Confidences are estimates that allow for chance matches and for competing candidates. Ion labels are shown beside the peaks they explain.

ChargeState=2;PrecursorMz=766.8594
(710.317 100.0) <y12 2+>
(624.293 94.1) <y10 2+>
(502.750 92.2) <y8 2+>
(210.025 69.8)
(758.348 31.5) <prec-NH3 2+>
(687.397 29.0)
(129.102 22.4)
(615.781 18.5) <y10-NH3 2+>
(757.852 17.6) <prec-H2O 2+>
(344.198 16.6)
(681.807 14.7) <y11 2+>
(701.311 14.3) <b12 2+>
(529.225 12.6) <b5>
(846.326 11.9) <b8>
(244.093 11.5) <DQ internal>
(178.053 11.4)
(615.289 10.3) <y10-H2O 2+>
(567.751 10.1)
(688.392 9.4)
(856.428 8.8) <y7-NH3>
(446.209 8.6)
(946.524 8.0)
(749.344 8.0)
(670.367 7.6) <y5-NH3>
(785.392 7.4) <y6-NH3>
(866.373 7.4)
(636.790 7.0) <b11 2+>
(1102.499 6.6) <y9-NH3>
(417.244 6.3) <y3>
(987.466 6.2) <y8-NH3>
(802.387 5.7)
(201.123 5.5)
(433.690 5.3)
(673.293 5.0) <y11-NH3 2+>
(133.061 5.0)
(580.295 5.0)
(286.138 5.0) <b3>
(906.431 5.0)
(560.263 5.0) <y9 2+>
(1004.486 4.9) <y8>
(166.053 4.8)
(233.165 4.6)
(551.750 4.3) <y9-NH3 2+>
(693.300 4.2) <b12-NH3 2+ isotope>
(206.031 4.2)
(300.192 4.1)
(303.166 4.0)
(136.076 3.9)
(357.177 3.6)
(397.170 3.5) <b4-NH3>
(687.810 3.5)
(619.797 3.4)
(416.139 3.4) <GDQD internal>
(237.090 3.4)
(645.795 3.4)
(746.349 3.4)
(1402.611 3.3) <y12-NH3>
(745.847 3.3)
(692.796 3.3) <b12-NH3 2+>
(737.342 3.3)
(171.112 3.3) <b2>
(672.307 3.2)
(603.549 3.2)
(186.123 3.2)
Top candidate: LGDQDMAN[+0.9840]NRREL, confident, 99%
PTMs: deamidation on N8
Matched intensity: 64%
From protein: Dual specificity protein phosphatase 26 (DUSP26, Q9BV47)
Location: 71-83
Organism: Homo sapiens

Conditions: The biological material was derived from Homo sapiens. Experimental condition: material: prefrontal cortex, sarkosyl-insoluble filament extract; clinical group: FTLD-TDP type C; extract: sarkosyl-insoluble, chymotrypsin digest; fraction: 1. enzyme=chymotrypsin. Setup: Q Exactive Plus, HCD.